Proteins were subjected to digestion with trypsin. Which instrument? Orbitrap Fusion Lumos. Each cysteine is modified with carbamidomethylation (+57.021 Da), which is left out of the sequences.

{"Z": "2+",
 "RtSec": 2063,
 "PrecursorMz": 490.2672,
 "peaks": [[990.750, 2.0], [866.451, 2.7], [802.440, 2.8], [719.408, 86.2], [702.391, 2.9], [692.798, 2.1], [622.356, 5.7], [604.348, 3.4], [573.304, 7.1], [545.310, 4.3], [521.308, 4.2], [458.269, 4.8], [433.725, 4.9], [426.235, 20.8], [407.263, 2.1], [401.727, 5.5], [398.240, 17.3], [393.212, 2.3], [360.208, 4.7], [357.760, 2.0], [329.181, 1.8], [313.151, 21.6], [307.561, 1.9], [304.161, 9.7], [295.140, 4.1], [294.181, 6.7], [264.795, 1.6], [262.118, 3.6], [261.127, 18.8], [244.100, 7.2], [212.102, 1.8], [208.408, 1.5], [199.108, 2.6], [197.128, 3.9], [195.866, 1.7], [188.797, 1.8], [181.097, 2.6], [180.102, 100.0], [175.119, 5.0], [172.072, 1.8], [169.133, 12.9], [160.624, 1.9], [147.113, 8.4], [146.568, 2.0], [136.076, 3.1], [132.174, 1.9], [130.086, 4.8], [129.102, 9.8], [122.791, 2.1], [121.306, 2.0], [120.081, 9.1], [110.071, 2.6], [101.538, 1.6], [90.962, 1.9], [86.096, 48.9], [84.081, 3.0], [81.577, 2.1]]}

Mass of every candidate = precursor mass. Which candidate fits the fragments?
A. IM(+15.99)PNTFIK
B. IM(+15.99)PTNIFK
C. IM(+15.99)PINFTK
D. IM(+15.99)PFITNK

The answer is B. Looking at matched b and y ions, we get 8 for A, 10 for B, 7 for C and 7 for D.

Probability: 99%
Marked peaks: 84.081 (Imm-K-NH3), 86.096 (Imm-L/I), 120.081 (Imm-F), 129.102 (y1-H2O), 130.086 (y1-NH3), 147.113 (y1), 181.097 (internal PT-H2O), 197.128 (b2-CH4SO), 199.108 (internal PT), 261.127 (b2), 294.181 (y2), 295.140 (internal PTN-H2O), 313.151 (internal PTN), 329.181 (internal TNI), 360.208 (y6^2), 401.727 (y7-CH4SO^2), 407.263 (y3), 426.235 (internal PTNI), 433.725 (y7^2), 458.269 (prec-CH4SO^2), 521.308 (y4), 573.304 (internal PTNIF), 604.348 (y5-H2O), 622.356 (y5), 719.408 (y6), 802.440 (y7-CH4SO), 866.451 (y7)